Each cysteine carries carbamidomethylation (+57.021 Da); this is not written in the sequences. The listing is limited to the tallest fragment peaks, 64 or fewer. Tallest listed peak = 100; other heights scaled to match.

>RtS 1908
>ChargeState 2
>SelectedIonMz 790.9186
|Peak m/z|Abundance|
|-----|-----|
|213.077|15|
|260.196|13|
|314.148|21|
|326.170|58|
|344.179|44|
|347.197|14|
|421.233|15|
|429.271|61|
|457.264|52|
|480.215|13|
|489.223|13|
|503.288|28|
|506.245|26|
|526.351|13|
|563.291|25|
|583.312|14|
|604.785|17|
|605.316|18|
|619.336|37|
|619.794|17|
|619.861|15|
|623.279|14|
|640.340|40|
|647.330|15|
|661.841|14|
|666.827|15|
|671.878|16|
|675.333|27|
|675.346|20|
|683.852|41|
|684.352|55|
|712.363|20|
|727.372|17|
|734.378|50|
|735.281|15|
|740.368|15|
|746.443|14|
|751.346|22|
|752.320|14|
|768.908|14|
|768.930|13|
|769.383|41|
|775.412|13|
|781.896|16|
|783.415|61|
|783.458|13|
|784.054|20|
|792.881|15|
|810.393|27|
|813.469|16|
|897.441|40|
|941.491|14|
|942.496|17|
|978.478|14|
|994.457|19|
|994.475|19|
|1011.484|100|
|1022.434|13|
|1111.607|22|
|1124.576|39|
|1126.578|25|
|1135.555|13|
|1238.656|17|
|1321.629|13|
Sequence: no peptide assigned
Neutral mass: 1579.823 Da

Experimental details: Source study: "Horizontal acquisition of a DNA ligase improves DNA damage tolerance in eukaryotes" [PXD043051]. This one is from Adineta vaga. Sample details: material: whole animal soluble protein extract. The protein sample was treated with trypsin for digestion. MS used: timsTOF Pro.